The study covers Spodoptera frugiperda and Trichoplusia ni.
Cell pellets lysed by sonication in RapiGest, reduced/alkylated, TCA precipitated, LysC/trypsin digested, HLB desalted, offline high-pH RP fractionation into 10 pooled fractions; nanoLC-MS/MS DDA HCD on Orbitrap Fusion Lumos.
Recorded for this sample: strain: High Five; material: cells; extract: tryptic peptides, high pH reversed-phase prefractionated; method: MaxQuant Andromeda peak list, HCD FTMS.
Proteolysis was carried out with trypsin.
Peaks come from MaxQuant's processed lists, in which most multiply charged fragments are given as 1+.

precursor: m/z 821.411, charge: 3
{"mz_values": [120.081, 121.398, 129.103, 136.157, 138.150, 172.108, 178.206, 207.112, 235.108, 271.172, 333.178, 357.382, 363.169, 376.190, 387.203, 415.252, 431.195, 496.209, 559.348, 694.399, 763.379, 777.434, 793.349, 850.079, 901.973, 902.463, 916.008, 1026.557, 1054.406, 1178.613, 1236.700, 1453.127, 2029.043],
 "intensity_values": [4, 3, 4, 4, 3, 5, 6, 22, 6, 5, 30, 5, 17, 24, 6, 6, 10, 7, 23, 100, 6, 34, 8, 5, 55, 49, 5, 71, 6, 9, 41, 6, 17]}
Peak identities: [(120.081, "F immonium"), (129.103, "y1-H2O"), (207.112, "a2"), (235.108, "b2"), (363.169, "b3"), (496.209, "PPDDA internal"), (901.973, "y17^2"), (1026.557, "y9"), (1236.700, "y11"), (2029.043, "y19")]
Putative peptide: SFQAPEPPDDAAPLPPSDDVLRK (90%)
Modifications: none | Formula: C109H168N28O37 | Calculated monoisotopic mass: 2461.2125 Da | Source protein: MAP/microtubule affinity-regulating kinase 3 (LOC113505160, A0A7E5WSD6) | Position in protein: 80-102 | Protein's organism: Trichoplusia ni | Neutral mass: 2461.211 Da | Order taken from the database: S1-F2, P5-E6, P7-A12, P13-L14, P15-K23